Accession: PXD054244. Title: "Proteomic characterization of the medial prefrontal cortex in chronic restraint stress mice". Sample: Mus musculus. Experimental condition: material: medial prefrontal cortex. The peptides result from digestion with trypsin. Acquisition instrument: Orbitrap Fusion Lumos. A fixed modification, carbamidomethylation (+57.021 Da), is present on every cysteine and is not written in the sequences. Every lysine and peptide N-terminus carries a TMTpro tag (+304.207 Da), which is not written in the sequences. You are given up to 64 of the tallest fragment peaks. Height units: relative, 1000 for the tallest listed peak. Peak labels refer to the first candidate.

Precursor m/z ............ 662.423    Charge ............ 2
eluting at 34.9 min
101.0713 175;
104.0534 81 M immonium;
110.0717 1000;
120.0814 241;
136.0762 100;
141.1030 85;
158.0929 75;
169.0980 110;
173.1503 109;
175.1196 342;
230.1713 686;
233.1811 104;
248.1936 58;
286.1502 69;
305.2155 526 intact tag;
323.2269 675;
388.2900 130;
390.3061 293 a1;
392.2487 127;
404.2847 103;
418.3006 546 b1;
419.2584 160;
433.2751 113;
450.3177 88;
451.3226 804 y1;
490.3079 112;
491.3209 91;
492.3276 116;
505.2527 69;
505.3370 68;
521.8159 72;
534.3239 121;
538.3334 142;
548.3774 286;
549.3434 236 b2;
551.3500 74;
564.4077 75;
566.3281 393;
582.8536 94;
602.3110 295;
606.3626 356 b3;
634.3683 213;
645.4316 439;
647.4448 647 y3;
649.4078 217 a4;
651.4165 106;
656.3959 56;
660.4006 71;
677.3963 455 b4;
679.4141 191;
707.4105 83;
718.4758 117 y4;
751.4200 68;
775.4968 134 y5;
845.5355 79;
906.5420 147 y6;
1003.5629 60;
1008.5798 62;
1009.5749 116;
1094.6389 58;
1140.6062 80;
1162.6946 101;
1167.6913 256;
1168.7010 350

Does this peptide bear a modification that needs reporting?
No.

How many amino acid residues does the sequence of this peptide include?
Length: 7 residues.

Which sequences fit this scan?
* LMGAPVK	99%

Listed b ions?
b1, b2, b3 and b4.